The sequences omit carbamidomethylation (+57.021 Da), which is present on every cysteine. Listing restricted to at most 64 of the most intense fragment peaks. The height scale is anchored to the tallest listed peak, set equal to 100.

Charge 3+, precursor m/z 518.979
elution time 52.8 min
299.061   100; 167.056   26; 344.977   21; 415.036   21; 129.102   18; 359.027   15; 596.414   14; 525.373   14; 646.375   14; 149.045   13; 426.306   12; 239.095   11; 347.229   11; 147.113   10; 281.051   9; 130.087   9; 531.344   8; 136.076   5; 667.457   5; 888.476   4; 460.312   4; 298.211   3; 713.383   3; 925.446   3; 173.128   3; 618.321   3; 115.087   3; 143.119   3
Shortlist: {"KALIVAANQDALSLK": 0.99}
Mods: none
Explained intensity: 33%
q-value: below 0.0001
Protein's organism: Streptococcus mutans
Neutral mass: 1553.915 Da
Stretches of unproven order: K1-I4, N8-Q9, S13-L14
Fragment assignments:
ion	m/z
y_1-H2O	129.102
b_6	596.414
b_5	525.373
y_6	646.375
b_4	426.306
y_3	347.229
y_1	147.113
y_1-NH3	130.087
y_5	531.344
y_8	888.476
y_4	460.312
internal ALI	298.211

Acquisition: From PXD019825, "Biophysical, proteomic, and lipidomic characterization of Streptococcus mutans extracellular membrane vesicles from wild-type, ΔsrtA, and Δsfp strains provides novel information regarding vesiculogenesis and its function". The specimen is from Streptococcus mutans serotype C. Digestion: trypsin. MS used: Q Exactive HF.